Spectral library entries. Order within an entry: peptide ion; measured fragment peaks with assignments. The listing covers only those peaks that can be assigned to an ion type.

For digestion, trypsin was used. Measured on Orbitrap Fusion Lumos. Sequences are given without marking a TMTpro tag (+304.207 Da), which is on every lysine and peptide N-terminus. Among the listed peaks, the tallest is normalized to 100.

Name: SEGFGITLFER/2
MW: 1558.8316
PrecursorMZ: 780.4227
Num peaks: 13
175.1188 100 y1+
305.2143 26 intact tag
392.2473 43 b1+
434.2032 30 y3-NH3+
521.2890 37 b2+
725.3777 39 b4+
782.4005 85 b5+
895.4855 44 b6+
978.5198 25 b7-H2O+
979.5227 30 b7-H2O+ isotope
996.5295 39 b7+
997.5348 42 b7+ isotope
1039.5568 65 y9+
Posterior probability: 0.99

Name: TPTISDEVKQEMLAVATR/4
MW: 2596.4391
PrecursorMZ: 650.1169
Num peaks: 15
305.2140 31 intact tag
406.2614 72 b1+
446.2716 19 y4+
517.3080 43 y5+
586.3511 47 b3-H2O+
604.3615 100 b3+
630.3911 34 y6+
717.4473 42 b4+
725.9214 31 y10++
726.4218 38 y10++ isotope
761.4302 40 y7+
890.4756 20 y8+
919.5100 24 b6+
1018.5292 22 y9+
1048.5465 18 b7+
Posterior probability: 0.99

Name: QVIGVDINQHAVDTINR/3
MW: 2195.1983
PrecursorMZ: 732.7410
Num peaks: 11
305.2142 27 intact tag
433.2727 49 b1+
503.2932 69 y4+
532.3423 58 b2+
645.4254 60 b3+
702.4505 43 b4+
717.3869 56 y6+
788.4254 100 y7+
801.5134 28 b5+
916.5396 90 b6+
925.4797 53 y8+
Posterior probability: 0.99

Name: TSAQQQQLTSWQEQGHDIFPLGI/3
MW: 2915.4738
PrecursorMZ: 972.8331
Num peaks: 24
159.0913 9 imm(W)
183.1487 55 int. PL-CO
211.1437 43 int. PL
245.1278 11 int. FP
257.1237 20 int. QQ
268.1645 20 int. PLG
302.2077 15 y3+
310.1135 11 int. GHD
399.2590 100 y4+
406.2624 12 b1+
438.1723 10 int. QGHD
493.2945 21 b2+
546.3269 29 y5+
564.3311 45 b3+
692.3886 65 b4+
820.4484 46 b5+
948.5043 31 b6+
1076.5651 26 b7+
1121.0260 18 b17-NH3++
1129.5376 59 b17++
1186.0830 24 b18++
1189.6442 17 b8+
1259.6121 11 b19++
1290.7018 11 b9+
Posterior probability: 0.99